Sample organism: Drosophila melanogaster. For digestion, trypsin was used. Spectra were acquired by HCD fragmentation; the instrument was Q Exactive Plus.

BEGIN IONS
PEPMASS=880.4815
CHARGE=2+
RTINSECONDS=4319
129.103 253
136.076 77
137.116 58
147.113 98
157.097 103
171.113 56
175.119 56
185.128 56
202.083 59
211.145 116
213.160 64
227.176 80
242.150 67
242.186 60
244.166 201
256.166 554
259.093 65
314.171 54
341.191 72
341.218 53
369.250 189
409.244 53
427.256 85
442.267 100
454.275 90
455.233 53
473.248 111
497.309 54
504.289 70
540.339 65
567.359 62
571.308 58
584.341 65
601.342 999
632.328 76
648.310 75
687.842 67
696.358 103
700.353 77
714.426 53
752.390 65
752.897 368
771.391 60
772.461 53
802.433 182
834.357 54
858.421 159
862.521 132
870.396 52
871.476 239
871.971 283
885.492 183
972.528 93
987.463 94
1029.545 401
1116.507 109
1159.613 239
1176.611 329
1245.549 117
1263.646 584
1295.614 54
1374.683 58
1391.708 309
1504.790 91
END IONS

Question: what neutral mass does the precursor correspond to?
M = (m/z − 1.00728) × 2 = 1758.948 Da.

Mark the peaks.
  147.113 y1
  504.289 y4
  601.342 y5
  714.426 y6
  885.492 y8
  972.528 y9
  1029.545 y10
  1176.611 y11
  1263.646 y12
  632.328 y12++
  1391.708 y13
  696.358 y13++
  1504.790 y14
  752.897 y14++
  802.433 y15++
  157.097 b2
  256.166 b3
  369.250 b4
  497.309 b5
  584.341 b6
  1159.613 b12
  1374.683 y13-NH3
  687.842 y13-NH3++
  129.103 a2
  871.476 parent-H2O++
  871.971 parent-NH3++
  202.083 internal SN
  211.145 internal IP
  213.160 internal VL
  242.150 internal LQ
  341.218 internal VLQ

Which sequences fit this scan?
GVVLQSFGSGNIPSNRK (99%)